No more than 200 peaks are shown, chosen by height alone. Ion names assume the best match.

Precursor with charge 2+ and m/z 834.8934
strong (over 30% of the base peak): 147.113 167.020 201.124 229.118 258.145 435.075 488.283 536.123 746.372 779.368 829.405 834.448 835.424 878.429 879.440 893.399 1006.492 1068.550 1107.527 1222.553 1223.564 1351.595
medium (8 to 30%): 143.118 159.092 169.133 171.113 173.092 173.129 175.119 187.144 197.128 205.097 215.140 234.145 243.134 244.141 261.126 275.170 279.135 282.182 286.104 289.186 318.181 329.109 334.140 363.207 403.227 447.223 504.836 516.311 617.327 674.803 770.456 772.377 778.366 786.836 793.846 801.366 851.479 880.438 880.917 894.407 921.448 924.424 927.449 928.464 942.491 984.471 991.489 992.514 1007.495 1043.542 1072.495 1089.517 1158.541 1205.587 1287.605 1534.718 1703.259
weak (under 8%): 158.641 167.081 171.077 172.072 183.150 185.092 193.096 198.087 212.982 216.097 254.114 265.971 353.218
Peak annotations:
  147.113 y1
  275.170 y2
  488.283 y4
  617.327 y5
  746.372 y6
  893.399 y7
  1006.492 y8
  1107.527 y9
  1222.553 y10
  1351.595 y11
  205.097 b2
  318.181 b3
  447.223 b4
  258.145 y2-17
  829.405 y7-64
  942.491 y8-64
  1043.542 y9-64
  1089.517 y9-18
  1287.605 y11-64
  894.407 y7 iso1
  1007.495 y8 iso1
  1223.564 y10 iso1
Best match: FGIEDTLM[Oxidation]EENVQK
ID confidence: confident, 99%
Modifications: oxidation on M8 | Elemental formula: C71H113N17O27S | Mass error: +0.6 ppm | Bond coverage: 11 of 13 | Stretches of unproven order: F1-G2, N11-V12

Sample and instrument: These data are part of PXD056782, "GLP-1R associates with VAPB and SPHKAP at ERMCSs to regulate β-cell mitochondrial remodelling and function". Sample source (organism): Rattus norvegicus. Sample details: material: beta cell line (insulinoma cells); extract: anti-FLAG co-immunoprecipitate, on-bead tryptic digest. Proteins were digested with trypsin. The fragmentation method was HCD, and the measurements were made on Q Exactive.